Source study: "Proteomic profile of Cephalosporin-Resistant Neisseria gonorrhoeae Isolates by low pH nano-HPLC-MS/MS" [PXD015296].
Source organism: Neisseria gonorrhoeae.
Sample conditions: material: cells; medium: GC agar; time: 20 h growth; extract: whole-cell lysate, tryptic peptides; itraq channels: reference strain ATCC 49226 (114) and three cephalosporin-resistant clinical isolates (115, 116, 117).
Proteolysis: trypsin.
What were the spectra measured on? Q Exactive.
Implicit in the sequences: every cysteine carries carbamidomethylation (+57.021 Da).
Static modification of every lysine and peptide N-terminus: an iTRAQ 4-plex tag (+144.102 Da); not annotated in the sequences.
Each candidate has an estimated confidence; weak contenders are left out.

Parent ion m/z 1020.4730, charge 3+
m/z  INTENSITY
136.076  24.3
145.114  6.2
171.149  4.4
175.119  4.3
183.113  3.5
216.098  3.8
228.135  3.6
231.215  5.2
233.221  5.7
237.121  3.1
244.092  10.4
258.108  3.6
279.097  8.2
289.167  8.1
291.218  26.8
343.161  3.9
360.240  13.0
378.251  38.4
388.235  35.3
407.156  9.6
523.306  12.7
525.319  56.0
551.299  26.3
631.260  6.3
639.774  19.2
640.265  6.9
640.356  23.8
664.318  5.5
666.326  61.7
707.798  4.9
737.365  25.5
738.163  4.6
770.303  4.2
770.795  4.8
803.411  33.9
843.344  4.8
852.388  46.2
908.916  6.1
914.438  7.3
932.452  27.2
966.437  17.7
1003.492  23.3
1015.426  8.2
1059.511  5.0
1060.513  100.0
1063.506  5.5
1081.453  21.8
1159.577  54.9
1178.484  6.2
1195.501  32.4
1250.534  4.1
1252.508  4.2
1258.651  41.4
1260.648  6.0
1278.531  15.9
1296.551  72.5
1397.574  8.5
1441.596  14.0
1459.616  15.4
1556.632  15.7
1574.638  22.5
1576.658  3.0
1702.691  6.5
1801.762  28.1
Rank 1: GSVYDADNDNTYDQVVVGAEYDFSK
Assignment confidence: 99%
Other possibilities: n/a
Modified residues: only the fixed ones; Elemental formula: C128[13C]6H195N31[15N]2O49; Calculated mass: 3058.3923 Da; Bonds covered: 23 of 24; Neutral mass: 3058.397 Da
Matched peaks: y1 = 291.218, y2 = 378.251, y3 = 525.319, y4 = 640.356, y5 = 803.411, y6 = 932.452, y7 = 1003.492, y8 = 1060.513, y9 = 1159.577, y10 = 1258.651, b2 = 289.167, b3 = 388.235, b4 = 551.299, b5 = 666.326, b6 = 737.365, b7 = 852.388, b8 = 966.437, b9 = 1081.453, b10 = 1195.501, b11 = 1296.551, b12 = 1459.616, b13 = 1574.638, b14 = 1702.691, b15 = 1801.762, y6-H2O = 914.438, b10-NH3 = 1178.484, b11-H2O = 1278.531, b12-H2O = 1441.596, b13-H2O = 1556.632, a3 = 360.240, a4 = 523.306, int NT = 216.098, int QV = 228.135, int DQ = 244.092, int GAE = 258.108, int YD = 279.097, int DQV = 343.161, int YDQ = 407.156, imm(Y) = 136.076